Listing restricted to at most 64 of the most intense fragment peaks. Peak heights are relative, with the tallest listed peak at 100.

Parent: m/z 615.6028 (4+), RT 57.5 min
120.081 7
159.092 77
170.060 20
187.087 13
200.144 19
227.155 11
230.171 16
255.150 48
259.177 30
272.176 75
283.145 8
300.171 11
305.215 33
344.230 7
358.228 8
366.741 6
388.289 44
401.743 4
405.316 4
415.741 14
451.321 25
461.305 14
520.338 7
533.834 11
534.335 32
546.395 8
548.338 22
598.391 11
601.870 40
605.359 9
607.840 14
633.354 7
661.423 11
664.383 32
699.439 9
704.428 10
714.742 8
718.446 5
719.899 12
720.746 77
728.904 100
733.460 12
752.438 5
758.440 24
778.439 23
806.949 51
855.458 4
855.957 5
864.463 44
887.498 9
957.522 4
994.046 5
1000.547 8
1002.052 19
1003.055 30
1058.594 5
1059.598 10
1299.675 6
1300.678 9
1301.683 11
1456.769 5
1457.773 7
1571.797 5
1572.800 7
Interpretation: WLK[+304.2071]DGVELTREETFK[+304.2071] [secure]
Mods: a TMTpro tag on K3 and a TMTpro tag on K15 | Mass error: +4.2 ppm | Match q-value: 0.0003 | Organism: Mus musculus | Precursor neutral mass: 2458.382 Da
Fragment assignments:
m/z 728.904: y9++
m/z 720.746: y13+++
m/z 159.092: imm(W)
m/z 272.176: a2
m/z 806.949: y11++
m/z 864.463: y12++
m/z 305.215: cleaved tag
m/z 664.383: y8++
m/z 451.321: y1
m/z 758.440: y14+++
m/z 778.439: y10++
m/z 548.338: K[+304.2071]D internal
m/z 607.840: y7++
m/z 415.741: b4-NH3++
m/z 719.899: y9-H2O++
m/z 661.423: LK[+304.2071]D internal
m/z 598.391: y2
m/z 300.171: b2
m/z 704.428: K[+304.2071]DGV internal
m/z 887.498: b5-NH3
m/z 605.359: K[+304.2071]DG internal
m/z 699.439: y3
m/z 546.395: LK[+304.2071] internal
m/z 358.228: b3-NH3++
m/z 120.081: imm(F)
m/z 366.741: b3++
m/z 855.957: y12-NH3++
m/z 718.446: LK[+304.2071]DG internal
m/z 957.522: y5
m/z 855.458: y12-H2O++

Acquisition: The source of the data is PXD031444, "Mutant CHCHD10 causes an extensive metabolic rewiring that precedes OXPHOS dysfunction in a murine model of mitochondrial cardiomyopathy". Sample origin: Mus musculus. Experimental condition: material: heart. The proteins had been digested by trypsin. These are HCD spectra acquired on Orbitrap Fusion Lumos.